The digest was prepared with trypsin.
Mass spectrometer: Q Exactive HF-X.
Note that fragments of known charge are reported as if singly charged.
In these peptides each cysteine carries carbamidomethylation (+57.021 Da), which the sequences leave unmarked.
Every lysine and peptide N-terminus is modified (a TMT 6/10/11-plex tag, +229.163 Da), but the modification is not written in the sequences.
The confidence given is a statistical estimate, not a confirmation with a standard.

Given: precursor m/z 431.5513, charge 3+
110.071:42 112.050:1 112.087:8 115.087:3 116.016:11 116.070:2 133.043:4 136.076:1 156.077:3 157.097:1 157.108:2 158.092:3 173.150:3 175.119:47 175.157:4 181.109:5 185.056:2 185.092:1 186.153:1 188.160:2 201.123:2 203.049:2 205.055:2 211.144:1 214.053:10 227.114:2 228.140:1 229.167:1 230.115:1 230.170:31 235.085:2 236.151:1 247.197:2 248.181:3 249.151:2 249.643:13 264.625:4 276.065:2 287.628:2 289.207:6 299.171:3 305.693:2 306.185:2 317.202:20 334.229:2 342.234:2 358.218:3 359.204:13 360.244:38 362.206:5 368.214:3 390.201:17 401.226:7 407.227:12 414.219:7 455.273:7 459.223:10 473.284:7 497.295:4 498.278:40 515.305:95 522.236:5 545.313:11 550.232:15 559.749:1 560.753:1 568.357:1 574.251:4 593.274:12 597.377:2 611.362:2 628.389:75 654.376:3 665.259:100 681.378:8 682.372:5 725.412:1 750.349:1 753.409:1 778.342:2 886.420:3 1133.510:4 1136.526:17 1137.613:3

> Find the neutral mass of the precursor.
1291.632 Da, from (m/z − 1.00728) × 3.

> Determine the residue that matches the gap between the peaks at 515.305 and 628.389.
Observed difference: 113.084. Matching residue: leucine or isoleucine (L/I). Residue mass: 113.084.

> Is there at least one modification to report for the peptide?
None to report.

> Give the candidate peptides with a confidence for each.
1) CCDIPSRR 98%

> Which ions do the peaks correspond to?
mz,ion
665.259,b3
515.305,y4
628.389,y5
175.119,y1
498.278,y4-NH3
230.170,tag ion
390.201,b1
550.232,b2
249.643,y4-NH3(2+)
112.087,imm. R-NH3
401.226,y3-NH3
362.206,a1
522.236,a2
497.295,y4-H2O
133.043,imm. C(cam)
158.092,y1-NH3
886.420,y7-NH3
249.151,y4-H2O(2+)
778.342,b4
276.065,CD internal
305.693,y5-H2O(2+)
157.108,y1-H2O
306.185,y5-NH3(2+)
611.362,y5-NH3
750.349,a4
725.412,y6-H2O
157.097,PS-CO internal
185.092,PS internal
211.144,IP internal